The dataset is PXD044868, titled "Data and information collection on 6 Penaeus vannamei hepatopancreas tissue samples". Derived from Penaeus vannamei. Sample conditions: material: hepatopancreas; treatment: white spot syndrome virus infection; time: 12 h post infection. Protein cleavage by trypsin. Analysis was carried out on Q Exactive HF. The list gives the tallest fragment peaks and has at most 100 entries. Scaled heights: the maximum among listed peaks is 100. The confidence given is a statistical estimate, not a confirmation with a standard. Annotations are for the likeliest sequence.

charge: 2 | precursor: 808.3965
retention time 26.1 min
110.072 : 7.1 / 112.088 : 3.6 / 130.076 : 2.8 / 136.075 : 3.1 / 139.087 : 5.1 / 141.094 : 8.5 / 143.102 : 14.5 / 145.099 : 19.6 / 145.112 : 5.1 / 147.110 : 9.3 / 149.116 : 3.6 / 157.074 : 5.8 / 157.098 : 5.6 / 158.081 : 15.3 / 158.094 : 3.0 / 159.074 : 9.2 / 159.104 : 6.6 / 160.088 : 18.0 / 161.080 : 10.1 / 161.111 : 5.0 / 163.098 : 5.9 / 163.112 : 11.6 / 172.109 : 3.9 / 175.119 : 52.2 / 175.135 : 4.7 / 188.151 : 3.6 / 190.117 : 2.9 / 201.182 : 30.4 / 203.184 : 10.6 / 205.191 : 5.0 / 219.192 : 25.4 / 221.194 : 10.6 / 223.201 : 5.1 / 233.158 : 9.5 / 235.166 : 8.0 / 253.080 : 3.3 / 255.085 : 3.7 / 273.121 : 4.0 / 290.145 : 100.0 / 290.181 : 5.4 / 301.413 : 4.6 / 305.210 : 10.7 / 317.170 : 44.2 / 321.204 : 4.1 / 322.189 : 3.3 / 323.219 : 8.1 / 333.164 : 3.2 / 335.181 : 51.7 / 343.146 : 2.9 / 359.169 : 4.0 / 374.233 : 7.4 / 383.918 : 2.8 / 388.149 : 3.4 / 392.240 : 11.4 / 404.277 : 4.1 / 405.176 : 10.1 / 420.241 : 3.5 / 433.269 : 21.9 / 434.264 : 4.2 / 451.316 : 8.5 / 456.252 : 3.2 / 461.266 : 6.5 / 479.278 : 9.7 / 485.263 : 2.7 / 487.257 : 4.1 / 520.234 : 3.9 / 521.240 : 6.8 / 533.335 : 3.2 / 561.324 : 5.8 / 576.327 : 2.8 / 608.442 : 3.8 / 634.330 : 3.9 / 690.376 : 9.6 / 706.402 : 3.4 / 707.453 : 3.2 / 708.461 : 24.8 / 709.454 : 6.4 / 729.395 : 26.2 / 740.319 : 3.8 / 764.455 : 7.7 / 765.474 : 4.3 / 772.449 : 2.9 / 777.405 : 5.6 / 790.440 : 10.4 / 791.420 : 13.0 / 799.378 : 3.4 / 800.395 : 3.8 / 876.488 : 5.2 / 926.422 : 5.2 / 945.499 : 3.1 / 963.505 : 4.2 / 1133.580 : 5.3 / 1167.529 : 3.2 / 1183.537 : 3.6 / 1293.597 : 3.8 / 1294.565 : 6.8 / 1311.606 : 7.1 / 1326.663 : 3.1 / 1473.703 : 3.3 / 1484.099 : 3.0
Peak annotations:
y1: 175.119
y2: 290.145
y3: 405.176
y6: 740.319
y8: 926.422
y10: 1183.537
b1: 433.269
b2: 561.324
b3: 690.376
b4: 777.405
b5: 876.488
b6: 963.505
b9: 1326.663
y1-NH3: 158.094
y2-NH3: 273.121
y3-NH3: 388.149
b6-H2O: 945.499
a2: 533.335
p-H2O++: 799.378
Imm-R-NH3: 112.088
cleaved tag: 305.210
Peptide: [iTRAQ8plex]-QQESVSFTN[Deamidated]DR (almost certain)
Molecular formula: C60[13C]7H106N19[15N]O26
Monoisotopic mass: 1614.7792 Da
Precursor error: -0.5 ppm
Matched intensity: 29%
Bond coverage: 9 of 10
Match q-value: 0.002
Protein's organism: Penaeus vannamei
Neutral mass: 1614.778 Da